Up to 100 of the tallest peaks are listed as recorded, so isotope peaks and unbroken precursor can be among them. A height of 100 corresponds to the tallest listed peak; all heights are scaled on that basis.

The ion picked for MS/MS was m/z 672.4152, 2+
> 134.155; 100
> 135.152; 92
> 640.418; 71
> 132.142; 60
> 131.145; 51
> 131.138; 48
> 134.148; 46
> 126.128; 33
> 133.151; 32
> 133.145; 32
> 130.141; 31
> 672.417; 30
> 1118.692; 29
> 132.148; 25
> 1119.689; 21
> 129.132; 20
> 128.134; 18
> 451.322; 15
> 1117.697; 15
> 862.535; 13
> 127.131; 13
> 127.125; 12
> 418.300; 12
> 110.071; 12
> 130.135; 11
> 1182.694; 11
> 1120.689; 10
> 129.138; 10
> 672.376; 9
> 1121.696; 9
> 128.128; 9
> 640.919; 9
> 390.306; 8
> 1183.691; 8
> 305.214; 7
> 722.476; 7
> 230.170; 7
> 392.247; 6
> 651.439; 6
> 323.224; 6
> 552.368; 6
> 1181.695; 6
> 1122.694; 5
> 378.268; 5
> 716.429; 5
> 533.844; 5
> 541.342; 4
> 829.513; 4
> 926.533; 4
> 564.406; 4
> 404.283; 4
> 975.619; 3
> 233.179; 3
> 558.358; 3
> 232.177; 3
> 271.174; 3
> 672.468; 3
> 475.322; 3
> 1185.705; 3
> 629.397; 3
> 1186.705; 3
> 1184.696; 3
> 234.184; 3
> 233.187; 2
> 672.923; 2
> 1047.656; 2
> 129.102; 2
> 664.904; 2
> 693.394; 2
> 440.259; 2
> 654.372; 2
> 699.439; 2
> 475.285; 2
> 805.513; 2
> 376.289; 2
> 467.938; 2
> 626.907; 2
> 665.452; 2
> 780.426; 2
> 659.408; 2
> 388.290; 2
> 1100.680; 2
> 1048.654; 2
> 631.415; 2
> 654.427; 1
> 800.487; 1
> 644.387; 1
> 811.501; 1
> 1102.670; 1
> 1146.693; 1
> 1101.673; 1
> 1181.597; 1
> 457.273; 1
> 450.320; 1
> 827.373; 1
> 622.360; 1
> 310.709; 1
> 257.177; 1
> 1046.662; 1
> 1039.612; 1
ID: [TMTpro]-IGM[Oxidation]ASLK[TMTpro]
Assignment confidence: fairly high, 95%
Chemical formula: C47[13C]14H108N10[15N]4O16S
Calculated mass: 1342.8140 Da
Error: +1.4 ppm
Intensity explained: 77%
Bonds covered: 6 of 6
Observed mass: 1342.816 Da
Order taken from the database: none
Fragment matches:
- tag reporter, 126.128
- tag reporter, 127.125
- tag reporter, 127.131
- tag reporter, 128.128
- tag reporter, 128.134
- tag reporter, 129.132
- tag reporter, 129.138
- tag reporter, 130.135
- tag reporter, 130.141
- tag reporter, 131.138
- tag reporter, 131.145
- tag reporter, 132.142
- tag reporter, 132.148
- tag reporter, 133.145
- tag reporter, 133.151
- tag reporter, 134.148
- tag reporter, 134.155
- tag reporter, 135.152
- cleaved tag, 305.214
- a1, 390.306
- b1, 418.300
- y1, 451.322
- b2, 475.322
- b3-CH4SO, 558.358
- y2, 564.406
- b3, 622.360
- b4-CH4SO, 629.397
- parent-CH4SO²⁺, 640.418
- parent-CH4SO²⁺+i, 640.919
- y3, 651.439
- parent²⁺, 672.417
- parent²⁺+i, 672.923
- b4, 693.394
- b5-CH4SO, 716.429
- y4, 722.476
- b5, 780.426
- y5-CH4SO, 805.513
- b6-CH4SO, 829.513
- y6-CH4SO, 862.535
- y6, 926.533

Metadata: Derived from Mus musculus. Sample details: extract: streptavidin-enriched biotinylated proteins; fraction: fraction 1. Proteins were digested with trypsin. Fragmentation method: HCD.